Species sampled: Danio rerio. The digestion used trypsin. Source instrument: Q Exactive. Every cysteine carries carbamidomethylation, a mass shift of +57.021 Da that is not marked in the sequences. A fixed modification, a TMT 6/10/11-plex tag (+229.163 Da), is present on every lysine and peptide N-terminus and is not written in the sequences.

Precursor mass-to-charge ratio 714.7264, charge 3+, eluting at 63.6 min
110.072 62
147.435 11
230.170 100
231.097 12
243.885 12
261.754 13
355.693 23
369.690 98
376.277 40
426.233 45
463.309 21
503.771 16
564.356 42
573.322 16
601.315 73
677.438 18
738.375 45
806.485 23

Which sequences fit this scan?
NQEHLATELAELTSK [99%]

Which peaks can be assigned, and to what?
230.170 intact tag; 369.690 b4^2; 601.315 b3; 110.072 immonium H; 738.375 b4; 426.233 b5^2; 564.356 y3; 376.277 y1; 806.485 y5; 463.309 y2; 677.438 y4; 573.322 a3; 231.097 int. TE

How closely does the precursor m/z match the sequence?
Theory gives m/z 714.7317; the error is then -7.5 ppm.

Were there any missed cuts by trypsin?
No missed sites.

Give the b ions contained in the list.
b3, b4 and b5.